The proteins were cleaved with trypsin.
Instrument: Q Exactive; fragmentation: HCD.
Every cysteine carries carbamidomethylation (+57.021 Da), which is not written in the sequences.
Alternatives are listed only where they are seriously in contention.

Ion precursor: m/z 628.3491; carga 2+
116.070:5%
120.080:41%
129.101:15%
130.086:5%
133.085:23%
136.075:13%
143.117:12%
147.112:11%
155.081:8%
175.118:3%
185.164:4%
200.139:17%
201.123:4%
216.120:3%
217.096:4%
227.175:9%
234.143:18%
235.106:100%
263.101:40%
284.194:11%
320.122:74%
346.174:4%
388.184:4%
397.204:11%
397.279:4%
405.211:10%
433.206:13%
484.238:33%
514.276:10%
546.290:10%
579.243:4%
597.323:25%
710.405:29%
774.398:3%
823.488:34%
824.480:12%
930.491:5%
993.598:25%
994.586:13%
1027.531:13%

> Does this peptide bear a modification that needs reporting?
No modification to report.

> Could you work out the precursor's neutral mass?
1254.684 Da, calculated as (m/z − 1.00728) × 2.

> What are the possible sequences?
1) DFGLLLISYSK (confident)

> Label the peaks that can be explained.
imm(F) 120.080 | y(1)-H2O 129.101 | y(1)-NH3 130.086 | imm(Y) 136.075 | y(1) 147.112 | internal IS 201.123 | internal LL 227.175 | y(2) 234.143 | a(2) 235.106 | b(2) 263.101 | internal GLL 284.194 | b(3) 320.122 | y(3) 397.204 | internal GLLL 397.279 | a(4) 405.211 | b(4) 433.206 | y(4) 484.238 | b(5) 546.290 | y(5) 597.323 | y(6) 710.405 | y(7) 823.488 | y(9) 993.598

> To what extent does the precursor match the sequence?
The computed m/z is 628.3503; the error is therefore -1.9 ppm.

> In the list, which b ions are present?
b2, b3, b4 and b5.

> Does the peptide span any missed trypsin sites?
No missed sites.

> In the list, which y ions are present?
y1, y2, y3, y4, y5, y6, y7 and y9.